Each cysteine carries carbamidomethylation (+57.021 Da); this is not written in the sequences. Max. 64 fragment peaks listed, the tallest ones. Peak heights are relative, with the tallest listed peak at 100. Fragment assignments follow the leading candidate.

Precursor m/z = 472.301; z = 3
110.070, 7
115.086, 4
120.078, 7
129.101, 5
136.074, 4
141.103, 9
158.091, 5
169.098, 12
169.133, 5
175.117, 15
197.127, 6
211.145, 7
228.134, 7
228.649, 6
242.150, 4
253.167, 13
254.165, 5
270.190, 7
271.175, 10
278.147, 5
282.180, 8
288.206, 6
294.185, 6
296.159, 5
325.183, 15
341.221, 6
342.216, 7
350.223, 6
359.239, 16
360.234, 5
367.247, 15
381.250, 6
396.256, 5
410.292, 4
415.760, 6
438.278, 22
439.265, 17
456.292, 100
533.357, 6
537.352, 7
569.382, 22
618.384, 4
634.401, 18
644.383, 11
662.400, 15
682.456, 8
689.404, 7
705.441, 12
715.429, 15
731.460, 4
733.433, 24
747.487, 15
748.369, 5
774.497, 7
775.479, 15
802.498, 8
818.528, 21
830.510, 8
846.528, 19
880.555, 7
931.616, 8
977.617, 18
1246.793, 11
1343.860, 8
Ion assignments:
mz,ion
141.103,a2+
158.091,y1-NH3+
169.098,b2+
175.117,y1+
211.145,int PL
228.649,y4++
270.190,y2-H2O+
271.175,y2-NH3+
278.147,int PPT-H2O
282.180,b3+
288.206,y2+
296.159,int PPT
342.216,y3-NH3+
359.239,y3+
367.247,int PLR
438.278,b4+
439.265,y4-NH3+
456.292,y4+
569.382,y5+
662.400,int PLRPPT
682.456,y6+
705.441,a7+
715.429,b7-H2O+
733.433,b7+
818.528,a8+
846.528,b8+
880.555,y8+
977.617,y9+
1246.793,y11+
1343.860,y12+
Best match: APLRPPTILPALR
Assignment confidence: 99%
PTMs: none
Calculated mass: 1413.8820 Da
Matched intensity: 64%
Backbone bonds with an ion: 11 of 12
Protein: Tektin (TEKT5, G1SES1)
Observed mass: 1413.881 Da
Stretches of unproven order: P6-T7

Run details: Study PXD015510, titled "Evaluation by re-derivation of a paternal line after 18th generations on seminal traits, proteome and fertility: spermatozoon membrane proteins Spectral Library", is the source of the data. The sample was prepared from Oryctolagus cuniculus cuniculus. Conditions of this sample: strain: paternal line R; material: spermatozoa. The proteins underwent trypsin digestion. Instrument | TripleTOF 5600.